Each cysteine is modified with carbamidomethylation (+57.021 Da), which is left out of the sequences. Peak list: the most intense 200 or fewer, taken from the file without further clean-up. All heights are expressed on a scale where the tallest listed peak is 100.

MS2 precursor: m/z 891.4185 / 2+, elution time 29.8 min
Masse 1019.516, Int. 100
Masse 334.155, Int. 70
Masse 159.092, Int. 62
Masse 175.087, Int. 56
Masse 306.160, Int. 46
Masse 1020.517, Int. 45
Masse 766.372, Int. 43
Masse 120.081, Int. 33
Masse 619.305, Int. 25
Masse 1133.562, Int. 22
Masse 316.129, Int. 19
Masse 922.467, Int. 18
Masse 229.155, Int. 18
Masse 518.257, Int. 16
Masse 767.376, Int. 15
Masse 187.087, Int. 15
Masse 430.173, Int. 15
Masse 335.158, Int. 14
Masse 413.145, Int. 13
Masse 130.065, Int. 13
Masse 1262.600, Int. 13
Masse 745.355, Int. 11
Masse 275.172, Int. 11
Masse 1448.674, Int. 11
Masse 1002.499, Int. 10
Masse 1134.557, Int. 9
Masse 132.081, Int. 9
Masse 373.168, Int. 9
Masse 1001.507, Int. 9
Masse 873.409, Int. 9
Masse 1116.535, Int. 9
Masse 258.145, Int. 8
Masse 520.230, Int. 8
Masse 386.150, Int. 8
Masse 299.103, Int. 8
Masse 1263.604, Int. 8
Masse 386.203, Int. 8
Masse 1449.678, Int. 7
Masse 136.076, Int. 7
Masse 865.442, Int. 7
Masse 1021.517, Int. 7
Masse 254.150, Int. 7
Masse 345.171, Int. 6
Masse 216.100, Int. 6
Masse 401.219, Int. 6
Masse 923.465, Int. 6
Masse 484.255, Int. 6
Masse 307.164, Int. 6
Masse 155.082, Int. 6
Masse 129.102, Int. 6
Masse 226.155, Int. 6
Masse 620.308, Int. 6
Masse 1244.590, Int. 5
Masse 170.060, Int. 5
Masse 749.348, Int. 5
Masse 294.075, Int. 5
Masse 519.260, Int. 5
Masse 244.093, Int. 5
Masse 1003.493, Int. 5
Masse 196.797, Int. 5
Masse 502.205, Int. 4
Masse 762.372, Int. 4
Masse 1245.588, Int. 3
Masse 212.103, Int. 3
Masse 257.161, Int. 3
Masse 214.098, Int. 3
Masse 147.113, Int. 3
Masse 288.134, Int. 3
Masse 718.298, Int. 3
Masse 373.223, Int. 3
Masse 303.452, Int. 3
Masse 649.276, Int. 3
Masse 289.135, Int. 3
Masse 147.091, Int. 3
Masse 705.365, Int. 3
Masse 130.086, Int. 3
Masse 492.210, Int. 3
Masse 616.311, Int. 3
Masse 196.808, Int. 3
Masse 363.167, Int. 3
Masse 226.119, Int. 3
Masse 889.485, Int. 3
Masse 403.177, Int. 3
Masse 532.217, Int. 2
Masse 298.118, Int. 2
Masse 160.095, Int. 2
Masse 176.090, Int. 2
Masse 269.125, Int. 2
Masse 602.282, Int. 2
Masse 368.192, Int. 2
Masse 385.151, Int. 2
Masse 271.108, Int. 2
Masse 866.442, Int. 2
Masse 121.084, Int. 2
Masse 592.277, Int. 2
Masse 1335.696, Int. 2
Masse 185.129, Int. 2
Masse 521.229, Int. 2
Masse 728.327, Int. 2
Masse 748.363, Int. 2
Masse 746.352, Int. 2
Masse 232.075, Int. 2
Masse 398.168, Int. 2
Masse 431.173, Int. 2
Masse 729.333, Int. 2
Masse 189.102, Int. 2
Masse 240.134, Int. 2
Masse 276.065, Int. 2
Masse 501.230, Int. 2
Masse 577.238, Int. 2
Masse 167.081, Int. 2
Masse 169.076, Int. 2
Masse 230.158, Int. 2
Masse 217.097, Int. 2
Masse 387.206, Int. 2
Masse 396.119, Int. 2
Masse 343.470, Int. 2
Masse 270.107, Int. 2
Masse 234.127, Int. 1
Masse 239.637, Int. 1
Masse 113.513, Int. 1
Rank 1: FWWENPGVFTNEQK [0.99]
Molecular formula: C85H112N20O23
Mass error: +0.9 ppm
Backbone bonds with an ion: 11 of 13
Protein: Lactoperoxidase (LPO, P22079)
Protein positions: 645-658
Precursor neutral mass: 1780.822 Da
Residues whose order the peaks leave open: F1-W2, N11-E12
Fragment matches: 147.113 y1, 275.172 y2, 518.257 y4, 619.305 y5, 766.372 y6, 865.442 y7, 922.467 y8, 1019.516 y9, 1133.562 y10, 1262.600 y11, 1448.674 y12, 334.155 b2, 520.230 b3, 649.276 b4, 129.102 y1-18, 130.086 y1-17, 257.161 y2-18, 258.145 y2-17, 386.203 y3-18, 501.230 y4-17, 602.282 y5-17, 748.363 y6-18, 749.348 y6-17, 1001.507 y9-18, 1116.535 y10-17, 1244.590 y11-18, 306.160 a2, 155.082 int PG, 212.103 int NP, 244.093 int EN, 254.150 int PGV, 269.125 int NPG, 288.134 int WE-28, 298.118 int WE-18, 316.129 int WE, 345.171 int WW-28, 363.167 int FTN, 368.192 int NPGV, 373.168 int WW, 398.168 int ENPG, 401.219 int PGVF, 430.173 int WEN, 492.210 int FTNE, 502.205 int WWE, 616.311 int PGVFTN, 120.081 imm. F, 159.092 imm. W, 121.084 imm. F isotope, 160.095 imm. W isotope, 307.164 a2 isotope, 335.158 b2 isotope, 387.206 y3-18 isotope, 431.173 int WEN isotope, 519.260 y4 isotope, 521.229 b3 isotope, 620.308 y5 isotope, 767.376 y6 isotope, 866.442 y7 isotope, 923.465 y8 isotope, 1020.517 y9 isotope, 1021.517 y9 2nd isotope, 1134.557 y10 isotope, 1245.588 y11-18 isotope, 1263.604 y11 isotope, 1449.678 y12 isotope

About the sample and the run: Sample organism: Homo sapiens. Sample details: material: sputum. The proteins underwent trypsin digestion. Which instrument? Q Exactive HF.